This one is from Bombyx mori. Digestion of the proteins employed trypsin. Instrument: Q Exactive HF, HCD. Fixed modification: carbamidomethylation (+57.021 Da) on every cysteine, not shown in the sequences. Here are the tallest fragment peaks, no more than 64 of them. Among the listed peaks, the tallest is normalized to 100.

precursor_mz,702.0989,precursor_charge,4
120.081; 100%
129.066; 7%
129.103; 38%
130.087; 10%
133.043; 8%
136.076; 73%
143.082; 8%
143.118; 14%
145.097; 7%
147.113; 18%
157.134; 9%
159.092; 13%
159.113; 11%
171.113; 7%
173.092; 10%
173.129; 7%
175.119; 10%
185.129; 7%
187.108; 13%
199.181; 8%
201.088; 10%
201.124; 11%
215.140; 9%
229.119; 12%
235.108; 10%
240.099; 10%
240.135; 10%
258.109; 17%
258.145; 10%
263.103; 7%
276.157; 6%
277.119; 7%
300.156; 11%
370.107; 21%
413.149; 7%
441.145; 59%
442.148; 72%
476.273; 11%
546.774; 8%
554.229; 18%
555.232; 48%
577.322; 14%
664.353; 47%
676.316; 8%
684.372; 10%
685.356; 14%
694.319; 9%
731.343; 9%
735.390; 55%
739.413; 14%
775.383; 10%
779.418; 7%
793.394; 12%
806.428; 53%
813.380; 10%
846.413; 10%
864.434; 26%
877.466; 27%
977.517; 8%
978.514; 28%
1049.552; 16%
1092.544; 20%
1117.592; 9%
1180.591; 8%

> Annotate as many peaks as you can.
y1 +K at 147.11; y2 +E at 276.16; y4 +SL at 476.27; y5 +T at 577.32; y6 +S at 664.35; y7 +A at 735.39; y8 +A at 806.43; y9 +A at 877.47; y10 +T at 978.51; y11 +A at 1049.55; y12 +M at 1180.59; b2 +EK at 258.15; b5 +LCY at 694.32; b6 +V at 793.39; b7 +A at 864.43; b8 +L at 977.52; b9 +D at 1092.54; b9++ at 546.77; b13++ at 813.38; y1-H2O at 129.10; y1-NH3 at 130.09; b2-H2O at 240.14; b5-H2O at 676.32; b6-H2O at 775.38; b7-H2O at 846.41; AA internal at 143.08; VA-CO internal at 143.12; AT-CO internal at 145.10; AL-CO internal at 157.13; VA internal at 171.11; AT internal at 173.09; SL-CO internal at 173.13; AL internal at 185.13; SL internal at 201.12; LD internal at 229.12; DF-CO internal at 235.11; EQ-H2O internal at 240.10; EQ internal at 258.11; DF internal at 263.10; FE internal at 277.12; ALD internal at 300.16; imm(F) at 120.08; imm(C(cam)) at 133.04; imm(Y) at 136.08

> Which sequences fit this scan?
EKLCYVALDFEQEMATAAASTSLEK
Confidence: 99%
Alternatives: none close

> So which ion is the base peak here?
Assignment for m/z 120.081: imm(F), i.e. the immonium ion of phenylalanine.

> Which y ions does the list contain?
y1, y2, y4, y5, y6, y7, y8, y9, y10, y11 and y12.